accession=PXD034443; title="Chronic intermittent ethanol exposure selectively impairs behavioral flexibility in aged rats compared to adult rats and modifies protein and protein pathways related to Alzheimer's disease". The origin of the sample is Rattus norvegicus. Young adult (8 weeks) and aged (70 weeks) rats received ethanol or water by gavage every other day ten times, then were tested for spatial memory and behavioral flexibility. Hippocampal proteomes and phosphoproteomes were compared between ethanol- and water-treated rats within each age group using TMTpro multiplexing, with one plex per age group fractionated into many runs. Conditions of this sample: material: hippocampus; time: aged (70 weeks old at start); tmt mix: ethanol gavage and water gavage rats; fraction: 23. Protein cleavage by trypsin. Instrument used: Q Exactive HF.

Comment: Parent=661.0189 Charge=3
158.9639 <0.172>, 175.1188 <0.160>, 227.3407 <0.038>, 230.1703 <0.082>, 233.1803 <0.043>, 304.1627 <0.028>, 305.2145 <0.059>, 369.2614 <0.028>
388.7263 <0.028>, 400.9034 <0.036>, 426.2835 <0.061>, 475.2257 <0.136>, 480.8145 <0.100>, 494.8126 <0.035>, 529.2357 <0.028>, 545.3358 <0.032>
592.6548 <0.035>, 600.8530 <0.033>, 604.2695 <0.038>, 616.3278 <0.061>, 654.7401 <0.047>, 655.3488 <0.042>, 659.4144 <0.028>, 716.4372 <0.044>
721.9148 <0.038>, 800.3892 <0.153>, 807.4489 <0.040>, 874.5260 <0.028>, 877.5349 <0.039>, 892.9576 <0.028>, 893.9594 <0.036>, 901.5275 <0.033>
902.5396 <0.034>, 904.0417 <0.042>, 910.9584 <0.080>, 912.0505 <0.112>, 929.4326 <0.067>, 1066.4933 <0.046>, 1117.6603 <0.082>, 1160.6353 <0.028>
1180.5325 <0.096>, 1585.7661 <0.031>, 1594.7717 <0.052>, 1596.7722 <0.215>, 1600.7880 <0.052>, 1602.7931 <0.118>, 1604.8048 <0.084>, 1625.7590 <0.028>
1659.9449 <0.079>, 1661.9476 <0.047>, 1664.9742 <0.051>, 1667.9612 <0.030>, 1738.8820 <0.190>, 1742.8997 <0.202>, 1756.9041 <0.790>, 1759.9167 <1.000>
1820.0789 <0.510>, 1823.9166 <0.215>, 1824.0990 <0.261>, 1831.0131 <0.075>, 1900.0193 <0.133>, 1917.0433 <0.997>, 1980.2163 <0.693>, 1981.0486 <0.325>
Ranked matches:
* (+304.21)-K(+304.21)NHEM(+15.99)LEGNER	0.90
Modifications: a TMTpro tag on the N-terminus, a TMTpro tag on K1 and oxidation on M5 | Molecular formula: C70[13C]14H139N21[15N]4O27S | Theoretical neutral mass: 1980.0344 Da | Species: Rattus norvegicus | Observed mass: 1980.035 Da
Peaks accounted for:
1981.0486	prec
175.1188	y1
800.3892	y7-CH4SO
475.2257	y4
1180.5325	y10-CH4SO
1117.6603	b4
929.4326	y8-CH4SO
426.2835	b2++
305.2145	tag ion
1066.4933	y9-CH4SO
655.3488	prec-NH3+++
604.2695	y5
494.8126	b3++
304.1627	y2
369.2614	b1++